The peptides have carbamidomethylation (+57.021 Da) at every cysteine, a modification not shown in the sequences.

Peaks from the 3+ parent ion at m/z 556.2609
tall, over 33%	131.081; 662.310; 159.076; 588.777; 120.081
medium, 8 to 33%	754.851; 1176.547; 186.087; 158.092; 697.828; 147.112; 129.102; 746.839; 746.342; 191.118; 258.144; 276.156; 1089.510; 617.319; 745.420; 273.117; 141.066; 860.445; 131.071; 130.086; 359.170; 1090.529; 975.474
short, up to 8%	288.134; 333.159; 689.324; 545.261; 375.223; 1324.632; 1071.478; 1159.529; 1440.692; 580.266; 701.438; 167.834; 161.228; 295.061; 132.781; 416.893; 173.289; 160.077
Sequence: SANAFSNDDKNQVEK (confident)
Calculated monoisotopic mass: 1665.7594 Da
Protein: Spore cortex protein (BATR1942_11680, A0ABM5LZT9)
Protein's organism: Bacillus atrophaeus
Precursor neutral mass: 1665.761 Da
Marked peaks: 120.081: imm. F | 129.102: y1-H2O | 130.086: y1-NH3 | 131.081: a2 | 141.066: b2-H2O | 147.112: y1 | 158.092: int(AN-CO) | 159.076: b2 | 186.087: int(AN) | 258.144: y2-H2O | 273.117: b3 | 276.156: y2 | 375.223: y3 | 545.261: y9^2 | 580.266: y10-NH3^2 | 588.777: y10^2 | 617.319: y5 | 662.310: y11^2 | 697.828: y12^2 | 745.420: y6 | 746.342: y13-NH3^2 | 746.839: y13-NH3^2+i | 754.851: y13^2 | 860.445: y7 | 975.474: y8 | 1089.510: y9 | 1159.529: y10-NH3 | 1176.547: y10

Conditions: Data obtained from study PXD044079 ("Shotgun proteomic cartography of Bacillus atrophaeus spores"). Material from Bacillus atrophaeus ATCC 9372 was analysed. Sample conditions: strain: ATCC 9372; material: spores; extract: SDS-PAGE single band, trypsin digest. Cleavage enzyme: trypsin. Spectra from Q Exactive HF.